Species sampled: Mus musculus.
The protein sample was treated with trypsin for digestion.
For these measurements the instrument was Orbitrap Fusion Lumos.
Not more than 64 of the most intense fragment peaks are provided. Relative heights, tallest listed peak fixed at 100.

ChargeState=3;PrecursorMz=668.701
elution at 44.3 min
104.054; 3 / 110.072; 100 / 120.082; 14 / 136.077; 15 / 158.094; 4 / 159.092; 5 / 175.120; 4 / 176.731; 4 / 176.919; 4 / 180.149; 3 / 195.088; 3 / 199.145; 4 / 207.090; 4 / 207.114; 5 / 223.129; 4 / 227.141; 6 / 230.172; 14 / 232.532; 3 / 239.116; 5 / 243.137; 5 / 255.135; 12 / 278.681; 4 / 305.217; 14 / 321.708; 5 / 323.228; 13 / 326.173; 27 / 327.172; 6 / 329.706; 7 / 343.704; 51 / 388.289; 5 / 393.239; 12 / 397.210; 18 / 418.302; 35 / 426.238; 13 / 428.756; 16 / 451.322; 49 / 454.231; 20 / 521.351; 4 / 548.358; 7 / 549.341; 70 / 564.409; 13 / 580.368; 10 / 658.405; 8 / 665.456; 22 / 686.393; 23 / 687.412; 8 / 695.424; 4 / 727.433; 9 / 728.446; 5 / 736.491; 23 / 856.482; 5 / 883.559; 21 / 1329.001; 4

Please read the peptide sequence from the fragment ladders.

In neutral form, the 3+ precursor at m/z 668.701 has a mass of 2003.081 Da.

The y series goes from the C-terminus, and its starting value is water plus a proton (19.018):
y1 451.322: +432.304 = K(+304.21)
y2 580.368: +129.046 = E
y3 727.433: +147.065 = F
y4 856.482: +129.049 = E
From: last y ion; to: whole peptide (MH+); difference: 1147.61 = a gap of unknown composition

b series, N-terminal residue first, counted from a proton (1.007):
b1 418.302: +417.295 = L/I with the terminal +304.21
b2 549.341: +131.039 = M
b3 686.393: +137.052 = H

The complement of y 856.482 lies 462.22 from b 686.393: a gap of unknown composition

So far the sequence reads [+304.2071]-LMH[462.22 Da]EFEK[+304.2071], with masses in place of the unread parts. Mass does not tell L from I, so L stands for either.

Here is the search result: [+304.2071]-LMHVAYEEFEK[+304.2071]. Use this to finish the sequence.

462.22 Da is VAYE, whose residues add up to 462.211.
The whole peptide comes to 2003.068 Da, against 2003.081 measured.

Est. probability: 99%
Labelled peaks: {"451.32": "y1", "580.37": "y2", "727.43": "y3", "856.48": "y4", "418.30": "b1", "549.34": "b2", "686.39": "b3", "343.70": "b3++", "393.24": "b4++", "428.76": "b5++", "521.35": "a2", "658.41": "a3", "104.05": "imm. M", "110.07": "imm. H", "120.08": "imm. F", "136.08": "imm. Y", "305.22": "tag ion"}